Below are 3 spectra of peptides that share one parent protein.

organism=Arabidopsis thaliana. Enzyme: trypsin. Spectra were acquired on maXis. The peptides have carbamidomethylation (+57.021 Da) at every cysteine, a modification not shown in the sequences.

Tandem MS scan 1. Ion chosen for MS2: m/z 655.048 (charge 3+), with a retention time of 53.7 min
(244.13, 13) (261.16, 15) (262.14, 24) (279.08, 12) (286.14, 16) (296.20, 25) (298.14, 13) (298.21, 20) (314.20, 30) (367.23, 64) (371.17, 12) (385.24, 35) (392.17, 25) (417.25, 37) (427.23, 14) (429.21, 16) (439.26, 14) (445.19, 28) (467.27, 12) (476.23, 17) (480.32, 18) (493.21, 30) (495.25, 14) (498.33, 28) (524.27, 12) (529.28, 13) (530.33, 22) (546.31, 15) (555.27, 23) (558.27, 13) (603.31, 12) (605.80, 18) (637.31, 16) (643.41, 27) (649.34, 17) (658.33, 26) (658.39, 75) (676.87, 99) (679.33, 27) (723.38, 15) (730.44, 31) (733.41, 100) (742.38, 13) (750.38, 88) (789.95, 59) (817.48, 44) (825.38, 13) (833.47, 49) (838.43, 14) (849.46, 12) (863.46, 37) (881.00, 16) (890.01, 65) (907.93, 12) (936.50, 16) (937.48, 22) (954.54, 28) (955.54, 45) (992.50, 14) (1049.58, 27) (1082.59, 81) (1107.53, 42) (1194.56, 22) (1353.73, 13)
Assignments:
| m/z | ion |
|---|---|
| 417.25 | y3 |
| 530.33 | y4 |
| 643.41 | y5 |
| 730.44 | y6 |
| 817.48 | y7 |
| 954.54 | y8 |
| 1082.59 | y9 |
| 676.87 | y12 2+ |
| 733.41 | y13 2+ |
| 789.95 | y14 2+ |
| 833.47 | y15 2+ |
| 890.01 | y16 2+ |
| 298.21 | b3 |
| 385.24 | b4 |
| 498.33 | b5 |
| 881.00 | y16-H2O 2+ |
| 367.23 | b4-H2O |
| 480.32 | b5-H2O |
| 296.20 | internal IIS-H2O |
| 314.20 | internal IIS |
Hits:
1. AIISLIGNVQHSSLILER - 0.99

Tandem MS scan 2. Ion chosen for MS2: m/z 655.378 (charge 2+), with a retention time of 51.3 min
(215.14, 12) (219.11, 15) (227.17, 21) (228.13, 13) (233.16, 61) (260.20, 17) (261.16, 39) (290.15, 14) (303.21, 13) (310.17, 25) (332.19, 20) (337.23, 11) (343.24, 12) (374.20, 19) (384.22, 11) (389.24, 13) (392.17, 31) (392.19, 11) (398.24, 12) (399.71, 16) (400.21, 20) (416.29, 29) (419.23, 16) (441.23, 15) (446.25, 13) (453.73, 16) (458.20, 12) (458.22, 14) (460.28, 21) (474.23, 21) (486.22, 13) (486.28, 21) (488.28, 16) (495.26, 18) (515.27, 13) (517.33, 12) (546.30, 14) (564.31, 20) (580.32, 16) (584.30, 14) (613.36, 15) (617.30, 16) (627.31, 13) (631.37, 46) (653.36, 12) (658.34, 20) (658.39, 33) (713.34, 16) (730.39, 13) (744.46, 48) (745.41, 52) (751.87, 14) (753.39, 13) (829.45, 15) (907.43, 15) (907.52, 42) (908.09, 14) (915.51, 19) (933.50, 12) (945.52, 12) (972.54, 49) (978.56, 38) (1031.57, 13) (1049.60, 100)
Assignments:
| m/z | ion |
|---|---|
| 303.21 | y3 |
| 416.29 | y4 |
| 517.33 | y5 |
| 631.37 | y6 |
| 744.46 | y7 |
| 907.52 | y8 |
| 978.56 | y9 |
| 1049.60 | y10 |
| 261.16 | b2 |
| 332.19 | b3 |
| 613.36 | y6-H2O |
| 1031.57 | y10-H2O |
| 233.16 | a2 |
| 290.15 | internal FAA |
| 419.23 | internal AAYL |
Hits:
1. IFAAYLNTIGVK - 0.99

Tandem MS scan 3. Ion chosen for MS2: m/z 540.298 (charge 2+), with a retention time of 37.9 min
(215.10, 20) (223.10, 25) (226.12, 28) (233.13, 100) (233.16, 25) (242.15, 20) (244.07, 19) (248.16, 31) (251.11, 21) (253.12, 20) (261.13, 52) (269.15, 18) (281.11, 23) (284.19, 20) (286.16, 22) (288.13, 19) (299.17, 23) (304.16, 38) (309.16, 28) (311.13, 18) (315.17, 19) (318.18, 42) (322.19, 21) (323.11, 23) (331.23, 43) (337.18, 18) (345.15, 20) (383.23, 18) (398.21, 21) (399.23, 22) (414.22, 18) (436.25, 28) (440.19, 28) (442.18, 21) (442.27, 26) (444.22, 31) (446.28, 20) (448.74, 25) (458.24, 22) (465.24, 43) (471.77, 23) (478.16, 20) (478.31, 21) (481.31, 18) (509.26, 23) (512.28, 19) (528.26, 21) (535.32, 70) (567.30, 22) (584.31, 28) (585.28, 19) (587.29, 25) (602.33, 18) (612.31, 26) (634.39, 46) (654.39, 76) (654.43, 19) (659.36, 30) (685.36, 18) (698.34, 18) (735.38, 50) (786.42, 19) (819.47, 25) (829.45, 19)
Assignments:
| m/z | ion |
|---|---|
| 331.23 | y3 |
| 478.31 | y4 |
| 535.32 | y5 |
| 634.39 | y6 |
| 819.47 | y8 |
| 261.13 | b2 |
| 528.26 | b5-NH3 |
| 233.13 | a2 |
| 299.17 | internal LGQ |
| 318.18 | internal GFL |
Hits:
1. M[+15.9949]LGQVGFLAK - 0.99

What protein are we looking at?
Aspartokinase 1, chloroplastic (AK1, Q9LYU8).

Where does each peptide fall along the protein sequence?
IFAAYLNTIGVK (213-224), MLGQVGFLAK (410-419), AIISLIGNVQHSSLILER (480-497).

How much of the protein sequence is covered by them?
They cover 7% of the protein, 40 of its 569 residues.